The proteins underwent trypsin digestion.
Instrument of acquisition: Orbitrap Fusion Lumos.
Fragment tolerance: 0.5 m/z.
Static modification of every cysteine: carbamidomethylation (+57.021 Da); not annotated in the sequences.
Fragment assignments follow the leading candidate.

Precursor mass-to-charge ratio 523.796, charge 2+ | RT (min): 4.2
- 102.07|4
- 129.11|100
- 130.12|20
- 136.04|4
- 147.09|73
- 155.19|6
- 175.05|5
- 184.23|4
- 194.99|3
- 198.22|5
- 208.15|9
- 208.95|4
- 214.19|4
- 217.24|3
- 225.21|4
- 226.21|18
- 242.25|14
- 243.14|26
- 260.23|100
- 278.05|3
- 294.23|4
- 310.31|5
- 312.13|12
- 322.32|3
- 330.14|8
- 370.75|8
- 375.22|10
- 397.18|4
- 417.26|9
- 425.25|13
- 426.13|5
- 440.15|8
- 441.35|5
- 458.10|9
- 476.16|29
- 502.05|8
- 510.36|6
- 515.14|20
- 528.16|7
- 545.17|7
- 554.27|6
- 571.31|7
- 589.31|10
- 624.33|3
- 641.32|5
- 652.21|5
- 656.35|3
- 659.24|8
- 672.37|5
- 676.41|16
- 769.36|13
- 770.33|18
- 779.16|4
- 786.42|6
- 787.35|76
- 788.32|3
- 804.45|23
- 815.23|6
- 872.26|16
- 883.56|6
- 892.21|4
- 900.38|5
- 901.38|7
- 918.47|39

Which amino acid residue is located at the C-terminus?
K, that is, lysine.

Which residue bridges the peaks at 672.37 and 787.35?
The interval measures 114.98 and matches aspartate (D), residue mass 115.03.

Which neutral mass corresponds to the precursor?
Computed: 1045.577 Da. Method: (m/z − 1.00728) × 2.

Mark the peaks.
* 147.09 = y1 +K
* 260.23 = y2 +L
* 375.22 = y3 +D
* 476.16 = y4 +T
* 589.31 = y5 +I
* 676.41 = y6 +S
* 804.45 = y7 +Q
* 918.47 = y8 +N
* 243.14 = b2 +KN
* 458.10 = b4 +QS
* 672.37 = b6 +IT
* 787.35 = b7 +D
* 129.11 = y1-H2O
* 242.25 = y2-H2O
* 659.24 = y6-NH3
* 786.42 = y7-H2O
* 901.38 = y8-NH3
* 225.21 = b2-H2O
* 226.21 = b2-NH3
* 440.15 = b4-H2O
* 554.27 = b5-NH3
* 769.36 = b7-H2O
* 770.33 = b7-NH3
* 788.32 = b7 13C

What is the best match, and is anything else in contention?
{"KNQSITDLK": "confident, 99%"}